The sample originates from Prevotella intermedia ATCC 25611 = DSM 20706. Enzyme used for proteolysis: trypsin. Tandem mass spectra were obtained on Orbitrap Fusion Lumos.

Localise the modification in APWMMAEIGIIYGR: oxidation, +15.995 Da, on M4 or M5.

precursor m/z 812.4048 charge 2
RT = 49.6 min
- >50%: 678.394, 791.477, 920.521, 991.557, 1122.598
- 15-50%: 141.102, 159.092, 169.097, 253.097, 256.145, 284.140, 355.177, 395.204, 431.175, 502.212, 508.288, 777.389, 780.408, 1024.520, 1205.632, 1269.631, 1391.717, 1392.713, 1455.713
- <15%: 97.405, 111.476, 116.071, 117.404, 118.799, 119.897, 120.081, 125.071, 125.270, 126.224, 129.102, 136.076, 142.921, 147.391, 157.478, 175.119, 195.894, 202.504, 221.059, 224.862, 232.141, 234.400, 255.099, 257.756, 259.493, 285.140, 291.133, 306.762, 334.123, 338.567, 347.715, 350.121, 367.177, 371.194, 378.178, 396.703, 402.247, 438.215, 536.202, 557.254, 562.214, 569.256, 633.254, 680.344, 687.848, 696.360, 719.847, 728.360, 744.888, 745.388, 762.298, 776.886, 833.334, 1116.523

Evidence: b4 at 502.212 and y10 at 1122.598. Fits M4. Does not fit M5. site: M4 | peptide: APWM[Oxidation]MAEIGIIYGR.

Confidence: very high, 99%
Peaks accounted for: {"y1": 175.12, "y2": 232.14, "y3": 395.20, "y4": 508.29, "y6": 678.39, "y7": 791.48, "y8": 920.52, "y9": 991.56, "y10": 1122.60, "y11": 1269.63, "y12": 1455.71, "y12++": 728.36, "y13++": 776.89, "b2": 169.10, "b3": 355.18, "b4": 502.21, "b5": 633.25, "b7": 833.33, "b10": 1116.52, "y3-NH3": 378.18, "y11-CH4SO": 1205.63, "y12-CH4SO": 1391.72, "y12-CH4SO++": 696.36, "y12-NH3++": 719.85, "y13-CH4SO++": 744.89, "b4-CH4SO": 438.22, "b5-CH4SO": 569.26, "a2": 141.10, "p-CH4SO++": 780.41, "int(PW-CO)": 256.15, "int(PW)": 284.14, "int(WM[Oxidation])": 334.12, "int(M[Oxidation]MA)": 350.12, "int(AEIG)": 371.19, "int(PWM[Oxidation])": 431.18, "int(WM[Oxidation]MA)": 536.20, "int(PWM[Oxidation]M)": 562.21, "int(PWM[Oxidation]MAE)": 762.30, "Imm-Y": 136.08, "Imm-W": 159.09, "y13-CH4SO++ 13C": 745.39, "y13++ 13C": 777.39, "y12-CH4SO 13C": 1392.71}